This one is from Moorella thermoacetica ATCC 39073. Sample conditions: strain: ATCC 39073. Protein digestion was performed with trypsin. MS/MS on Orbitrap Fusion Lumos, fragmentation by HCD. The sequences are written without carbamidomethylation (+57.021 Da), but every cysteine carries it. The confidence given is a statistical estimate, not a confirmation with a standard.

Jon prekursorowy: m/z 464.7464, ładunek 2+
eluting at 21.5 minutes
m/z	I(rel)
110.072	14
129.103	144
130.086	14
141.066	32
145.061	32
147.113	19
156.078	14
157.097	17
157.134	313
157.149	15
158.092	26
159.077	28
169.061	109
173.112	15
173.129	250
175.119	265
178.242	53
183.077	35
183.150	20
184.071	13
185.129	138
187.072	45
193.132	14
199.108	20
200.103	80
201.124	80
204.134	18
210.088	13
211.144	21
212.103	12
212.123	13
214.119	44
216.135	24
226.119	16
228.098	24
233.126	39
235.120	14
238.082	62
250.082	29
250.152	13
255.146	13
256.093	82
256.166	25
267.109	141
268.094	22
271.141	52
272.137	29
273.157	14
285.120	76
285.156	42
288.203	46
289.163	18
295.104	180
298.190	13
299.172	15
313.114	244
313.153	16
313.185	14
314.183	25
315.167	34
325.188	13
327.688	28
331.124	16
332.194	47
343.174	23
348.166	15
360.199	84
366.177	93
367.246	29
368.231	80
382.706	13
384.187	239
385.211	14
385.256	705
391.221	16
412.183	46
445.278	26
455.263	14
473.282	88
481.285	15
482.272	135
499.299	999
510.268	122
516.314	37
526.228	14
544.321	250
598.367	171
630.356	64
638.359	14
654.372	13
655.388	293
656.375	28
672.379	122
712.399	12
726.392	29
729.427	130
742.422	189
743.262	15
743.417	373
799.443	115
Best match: EGSGVNPLR, 99%
PTMs: none
Precursor mass error: +0.9 ppm
Matched intensity: 51%
Residues the ladder does not order: none
Matched peaks: {"y4": 499.30, "y3": 385.26, "y6": 655.39, "y1": 175.12, "b4-18": 313.11, "y7": 742.42, "y5": 598.37, "internal GV-28": 129.10, "y4-17": 482.27, "y8": 799.44, "b2-18": 169.06, "b3-18": 256.09, "y3-17": 368.23, "internal GVN": 271.14, "b5-18": 412.18, "y2": 288.20, "b2": 187.07, "internal VN": 214.12, "internal GS": 145.06, "y3-18": 367.25, "a2": 159.08, "y1-17": 158.09, "internal PL": 211.14, "internal PL-28": 183.15, "internal GV": 157.10, "y8-18^2": 391.22, "b4": 331.12, "y4-18": 481.29, "y6-17": 638.36, "b6-18": 526.23, "y4^2": 250.15, "internal NPL": 325.19, "internal NP": 212.10}
Likely co-fragmented peptide: AIAQAIANR [z=2] - b2 185.13, b3 256.17, y2 289.16, y3 360.20, b5 455.26, y4 473.28, y5 544.32, y6 672.38, y7 743.42